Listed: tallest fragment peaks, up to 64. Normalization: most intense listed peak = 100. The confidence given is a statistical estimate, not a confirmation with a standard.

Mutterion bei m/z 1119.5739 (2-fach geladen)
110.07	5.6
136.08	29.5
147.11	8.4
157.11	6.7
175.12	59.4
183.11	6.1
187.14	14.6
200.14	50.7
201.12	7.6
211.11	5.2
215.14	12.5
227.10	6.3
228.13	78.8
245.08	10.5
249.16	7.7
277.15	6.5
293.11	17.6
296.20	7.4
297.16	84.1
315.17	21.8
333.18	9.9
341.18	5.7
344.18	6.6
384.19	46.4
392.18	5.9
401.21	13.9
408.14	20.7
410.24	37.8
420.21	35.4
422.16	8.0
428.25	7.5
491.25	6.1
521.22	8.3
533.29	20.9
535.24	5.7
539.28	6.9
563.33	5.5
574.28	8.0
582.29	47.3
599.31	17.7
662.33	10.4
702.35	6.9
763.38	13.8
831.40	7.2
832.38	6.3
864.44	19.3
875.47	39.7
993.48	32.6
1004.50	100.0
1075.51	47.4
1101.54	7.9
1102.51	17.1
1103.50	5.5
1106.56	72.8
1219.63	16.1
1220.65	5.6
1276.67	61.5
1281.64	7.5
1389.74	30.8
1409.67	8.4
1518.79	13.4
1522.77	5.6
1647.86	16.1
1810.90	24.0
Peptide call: NLSLYEELGILETTELSGEK
Confidence in the match: almost certain, 99%
Precursor error: +0.8 ppm | Cleavages seen: 15 of 19 | Protein: Zinc-specific metallo-regulatory protein (zur, P54479) | Organism: Bacillus subtilis | Neutral mass: 2237.133 Da | Order taken from the database: N1-L2, Y5-E6, G9-I10, G18-E19
Ion assignments:
110.07	5.6 "unknown"
136.08	29.5 "imm. Y"
147.11	8.4 "y1"
157.11	6.7 "unknown"
175.12	59.4 "unknown"
183.11	6.1 "int. LS-H2O"
187.14	14.6 "unknown"
200.14	50.7 "a2"
201.12	7.6 "int. LS"
211.11	5.2 "b2-NH3"
215.14	12.5 "unknown"
227.10	6.3 "unknown"
228.13	78.8 "b2"
245.08	10.5 "unknown"
249.16	7.7 "int. LY-CO"
277.15	6.5 "int. LY"
293.11	17.6 "int. YE"
296.20	7.4 "unknown"
297.16	84.1 "b3-H2O"
315.17	21.8 "b3"
333.18	9.9 "y3"
341.18	5.7 "unknown"
344.18	6.6 "int. LET"
384.19	46.4 "unknown"
392.18	5.9 "unknown"
401.21	13.9 "unknown"
408.14	20.7 "unknown"
410.24	37.8 "b4-H2O"
420.21	35.4 "y4"
422.16	8.0 "int. YEE"
428.25	7.5 "b4"
491.25	6.1 "unknown"
521.22	8.3 "unknown"
533.29	20.9 "y5"
535.24	5.7 "int. LYEE"
539.28	6.9 "unknown"
563.33	5.5 "unknown"
574.28	8.0 "unknown"
582.29	47.3 "unknown"
599.31	17.7 "unknown"
662.33	10.4 "y6"
702.35	6.9 "b6-H2O"
763.38	13.8 "y7"
831.40	7.2 "unknown"
832.38	6.3 "b7-NH3"
864.44	19.3 "y8"
875.47	39.7 "unknown"
993.48	32.6 "y9"
1004.50	100.0 "unknown"
1075.51	47.4 "unknown"
1101.54	7.9 "unknown"
1102.51	17.1 "unknown"
1103.50	5.5 "unknown"
1106.56	72.8 "y10"
1219.63	16.1 "unknown"
1220.65	5.6 "unknown"
1276.67	61.5 "y12"
1281.64	7.5 "unknown"
1389.74	30.8 "y13"
1409.67	8.4 "unknown"
1518.79	13.4 "y14"
1522.77	5.6 "unknown"
1647.86	16.1 "unknown"
1810.90	24.0 "y16"

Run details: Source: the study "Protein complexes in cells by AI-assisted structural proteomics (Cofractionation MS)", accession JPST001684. Organism: Bacillus subtilis subsp. subtilis str. 168. Recorded for this sample: strain: 168. Digestion of the proteins employed trypsin. The instrument in this experiment was Q Exactive.